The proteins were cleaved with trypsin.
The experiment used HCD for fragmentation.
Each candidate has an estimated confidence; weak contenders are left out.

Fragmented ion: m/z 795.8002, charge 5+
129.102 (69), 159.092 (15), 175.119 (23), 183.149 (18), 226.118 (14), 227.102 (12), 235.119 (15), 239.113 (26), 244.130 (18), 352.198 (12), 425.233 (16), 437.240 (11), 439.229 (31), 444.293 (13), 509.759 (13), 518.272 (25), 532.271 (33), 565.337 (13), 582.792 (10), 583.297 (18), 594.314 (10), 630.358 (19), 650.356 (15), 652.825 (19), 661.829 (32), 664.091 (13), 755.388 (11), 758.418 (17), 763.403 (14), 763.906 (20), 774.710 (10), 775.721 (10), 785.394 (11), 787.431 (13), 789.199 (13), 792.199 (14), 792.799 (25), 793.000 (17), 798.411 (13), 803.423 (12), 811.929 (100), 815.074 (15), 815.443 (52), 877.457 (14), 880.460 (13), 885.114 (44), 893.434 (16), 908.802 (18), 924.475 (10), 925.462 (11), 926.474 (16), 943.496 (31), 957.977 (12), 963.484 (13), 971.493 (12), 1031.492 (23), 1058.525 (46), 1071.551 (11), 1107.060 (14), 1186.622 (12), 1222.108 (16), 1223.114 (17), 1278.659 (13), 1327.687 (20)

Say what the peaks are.
y1	175.119
y4	444.293
y6	630.358
y8	758.418
y9	815.443
y10	943.496
y11	1058.525
y12	1186.622
y13 2+	650.356
y15 2+	763.403
y16 2+	811.929
y17 2+	880.460
y21 2+	1071.551
y22 2+	1107.060
y24 2+	1222.108
y24 3+	815.074
y25 2+	1278.659
y26 3+	885.114
y27 3+	908.802
y29 3+	971.493
b2	244.130
b8	877.457
b8 2+	439.229
b9 2+	532.271
b10 2+	582.792
b12 2+	661.829
y9-NH3	798.411
y10-NH3	926.474
y16-NH3 2+	803.423
b2-H2O	226.118
b2-NH3	227.102
b12-H2O 2+	652.825
prec-H2O 5+	792.199
PH internal	235.119
PPEI internal	437.240
PPEIK internal	565.337
immonium W	159.092
y15 2+ isotope	763.906

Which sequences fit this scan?
KDEAKAPHWTSAPLTEASAHSHPPEIKDQGGAGEGLVR
How sure: 0.99

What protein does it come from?
Microtubule-associated protein 2 (MAP2, P11137), residues 6 to 43.

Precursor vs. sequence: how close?
Theoretical m/z = 795.8007, thus error = -0.6 ppm.

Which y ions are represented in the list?
y1, y4, y6, y8, y9, y10, y11, y12, y13, y15, y16, y17, y21, y22, y24, y25, y26, y27 and y29.

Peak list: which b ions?
b2, b8, b9, b10 and b12.